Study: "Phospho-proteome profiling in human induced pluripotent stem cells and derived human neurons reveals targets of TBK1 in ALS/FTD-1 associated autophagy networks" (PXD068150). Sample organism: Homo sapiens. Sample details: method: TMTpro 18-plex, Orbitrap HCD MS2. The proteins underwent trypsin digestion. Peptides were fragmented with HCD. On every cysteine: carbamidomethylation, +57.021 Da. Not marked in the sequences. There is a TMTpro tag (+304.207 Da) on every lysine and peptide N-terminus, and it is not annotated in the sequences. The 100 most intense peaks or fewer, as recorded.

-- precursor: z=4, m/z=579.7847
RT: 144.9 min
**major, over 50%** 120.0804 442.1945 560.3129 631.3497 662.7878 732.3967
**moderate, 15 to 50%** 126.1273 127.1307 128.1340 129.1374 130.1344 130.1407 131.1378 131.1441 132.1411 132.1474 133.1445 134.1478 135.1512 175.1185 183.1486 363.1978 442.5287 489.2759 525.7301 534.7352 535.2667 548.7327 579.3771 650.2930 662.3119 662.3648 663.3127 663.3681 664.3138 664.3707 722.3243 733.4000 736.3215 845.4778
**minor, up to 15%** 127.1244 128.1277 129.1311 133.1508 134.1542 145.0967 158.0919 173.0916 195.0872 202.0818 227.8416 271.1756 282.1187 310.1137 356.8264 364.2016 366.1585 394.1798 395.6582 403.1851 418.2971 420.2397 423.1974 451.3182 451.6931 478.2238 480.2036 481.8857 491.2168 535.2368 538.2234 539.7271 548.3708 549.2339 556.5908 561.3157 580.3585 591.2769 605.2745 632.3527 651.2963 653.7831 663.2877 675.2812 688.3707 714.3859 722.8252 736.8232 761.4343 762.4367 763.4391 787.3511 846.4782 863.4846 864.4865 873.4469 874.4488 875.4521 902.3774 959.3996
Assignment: DDDHN[+0.9840]GHIDFITAASNLR
Reliability: 99%
Lower-ranked matches: -
Modifications: deamidation on N5; Chemical formula: C92[13C]7H151N27[15N]2O35; Precursor error: -0.3 ppm; Bonds covered: 15 of 17; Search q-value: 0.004; Precursor neutral mass: 2315.110 Da
Ions assigned: 120.0804 [imm. F], 126.1273 [reporter ion], 127.1244 [reporter ion], 127.1307 [reporter ion], 128.1277 [reporter ion], 128.1340 [reporter ion], 129.1311 [reporter ion], 129.1374 [reporter ion], 130.1344 [reporter ion], 130.1407 [reporter ion], 131.1378 [reporter ion], 131.1441 [reporter ion], 132.1411 [reporter ion], 132.1474 [reporter ion], 133.1445 [reporter ion], 133.1508 [reporter ion], 134.1478 [reporter ion], 134.1542 [reporter ion], 135.1512 [reporter ion], 145.0967 [int(TA-CO)], 158.0919 [y1-NH3], 173.0916 [int(TA)], 175.1185 [y1], 195.0872 [int(GH)], 202.0818 [int(SN)], 271.1756 [y2-NH3], 310.1137 [int(HN[+0.9840]G)], 366.1585 [b7+++], 394.1798 [b4++], 420.2397 [b1], 423.1974 [int(N[+0.9840]GHI)], 442.1945 [b9+++], 442.5287 [b9+++ M+1], 451.6931 [b5++], 480.2036 [b6++], 489.2759 [y4], 491.2168 [b10+++], 535.2667 [b2], 539.7271 [b7-H2O++], 548.7327 [b7++], 549.2339 [b7++ M+1], 560.3129 [y5], 561.3157 [y5 M+1], 605.2745 [b8++], 631.3497 [y6], 632.3527 [y6 M+1], 650.2930 [b3], 651.2963 [b3 M+1], 653.7831 [b9-H2O++], 662.7878 [b9++], 663.2877 [b9++ M+1], 714.3859 [y7-H2O], 732.3967 [y7], 733.4000 [y7 M+1], 736.3215 [b10++], 736.8232 [b10++ M+1], 787.3511 [b4], 845.4778 [y8], 846.4782 [y8 M+1], 902.3774 [b5], 959.3996 [b6]